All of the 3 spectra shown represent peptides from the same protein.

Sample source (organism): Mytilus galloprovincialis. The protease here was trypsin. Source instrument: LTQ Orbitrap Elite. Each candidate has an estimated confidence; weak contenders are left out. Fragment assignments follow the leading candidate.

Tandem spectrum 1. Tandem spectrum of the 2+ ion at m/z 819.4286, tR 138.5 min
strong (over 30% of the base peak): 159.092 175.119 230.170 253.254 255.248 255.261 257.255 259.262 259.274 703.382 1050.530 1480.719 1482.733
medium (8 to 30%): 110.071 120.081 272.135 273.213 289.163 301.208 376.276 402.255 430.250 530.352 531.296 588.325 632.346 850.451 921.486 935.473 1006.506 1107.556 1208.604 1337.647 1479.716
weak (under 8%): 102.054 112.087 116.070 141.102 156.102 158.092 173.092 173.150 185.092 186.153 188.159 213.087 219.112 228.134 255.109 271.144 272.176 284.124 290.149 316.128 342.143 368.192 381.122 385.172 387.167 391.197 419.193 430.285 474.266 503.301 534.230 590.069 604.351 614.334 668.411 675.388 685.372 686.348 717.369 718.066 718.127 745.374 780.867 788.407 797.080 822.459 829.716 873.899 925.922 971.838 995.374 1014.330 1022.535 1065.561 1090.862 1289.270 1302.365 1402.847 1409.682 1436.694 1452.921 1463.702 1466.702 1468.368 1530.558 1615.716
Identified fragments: y1 (175.119), y2 (289.163), y4 (588.325), y5 (717.369), y6 (788.407), y7 (935.473), y8 (1006.506), y9 (1107.556), y10 (1208.604), y11 (1337.647), b1 (301.208), b2 (430.250), b3 (531.296), b4 (632.346), b5 (703.382), b6 (850.451), b7 (921.486), b8 (1050.530), y1-17 (158.092), y2-17 (272.135), b4-18 (614.334), b5-18 (685.372), a1 (273.213), a2 (402.255), a3 (503.301), a4 (604.351), a5 (675.388), a6 (822.459), a8 (1022.535), internal AFA (290.149), internal AEW (387.167), internal TAFA (391.197), internal AFAE (419.193), Imm-E (102.054), Imm-R-17 (112.087), Imm-F (120.081), Imm-W (159.092), whole tag (230.170)
Match: (tmt)-AETTAFAEWINR (0.99)

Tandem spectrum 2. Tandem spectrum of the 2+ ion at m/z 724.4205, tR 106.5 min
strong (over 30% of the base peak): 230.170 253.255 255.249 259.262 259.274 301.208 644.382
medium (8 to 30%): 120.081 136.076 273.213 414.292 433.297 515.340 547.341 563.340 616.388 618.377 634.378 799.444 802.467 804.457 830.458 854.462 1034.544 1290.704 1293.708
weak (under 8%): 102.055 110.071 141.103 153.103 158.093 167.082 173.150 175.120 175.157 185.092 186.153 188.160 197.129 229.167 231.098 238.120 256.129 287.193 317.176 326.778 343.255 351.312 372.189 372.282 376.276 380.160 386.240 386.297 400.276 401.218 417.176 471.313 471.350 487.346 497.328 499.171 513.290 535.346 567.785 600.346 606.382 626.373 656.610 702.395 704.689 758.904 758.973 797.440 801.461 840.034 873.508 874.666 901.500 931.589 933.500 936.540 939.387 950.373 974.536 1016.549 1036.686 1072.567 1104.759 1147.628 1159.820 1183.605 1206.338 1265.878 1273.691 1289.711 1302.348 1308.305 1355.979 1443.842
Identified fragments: y1 (376.276), y2 (433.297), y3 (547.341), y4 (618.377), y5 (804.457), y6 (933.500), y7 (1034.544), y8 (1147.628), b1 (301.208), b2 (414.292), b3 (515.340), b4 (644.382), b5 (830.458), b6 (901.500), b8 (1072.567), b3-18 (497.328), b4-18 (626.373), a1 (273.213), a2 (386.297), a3 (487.346), a4 (616.388), a5 (802.467), a6 (873.508), internal TEW (417.176), Imm-E (102.055), whole tag (230.170)
Match: (tmt)-AITEWANGK(tmt) (0.99)

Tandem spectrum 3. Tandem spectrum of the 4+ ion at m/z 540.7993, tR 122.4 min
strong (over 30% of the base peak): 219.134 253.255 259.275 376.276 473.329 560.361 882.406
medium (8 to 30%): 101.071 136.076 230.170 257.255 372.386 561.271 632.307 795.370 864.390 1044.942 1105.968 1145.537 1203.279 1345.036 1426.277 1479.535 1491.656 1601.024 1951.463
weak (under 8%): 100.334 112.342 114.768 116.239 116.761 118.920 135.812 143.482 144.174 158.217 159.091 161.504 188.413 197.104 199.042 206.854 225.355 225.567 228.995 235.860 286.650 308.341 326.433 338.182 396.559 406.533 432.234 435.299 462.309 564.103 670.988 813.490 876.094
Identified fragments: y1 (376.276), y2 (473.329), y3 (560.361), b2 (432.234), b3 (561.271), b4 (632.307), b5 (795.370), b6 (882.406), b6-18 (864.390), internal SHL (338.182), Imm-Q (101.071), Imm-Y (136.076), whole tag (230.170)
Match: (tmt)-DSEAYSHLLNQISPK(tmt) (0.99)

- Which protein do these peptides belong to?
  Plastin-3 (MGAL_10B016256, A0A8B6C763).

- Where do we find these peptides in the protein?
  AETTAFAEWINR (121-132), DSEAYSHLLNQISPK (297-311), AITEWANGK (512-520).

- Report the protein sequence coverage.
  Covered: 36 of 623 residues = 6%.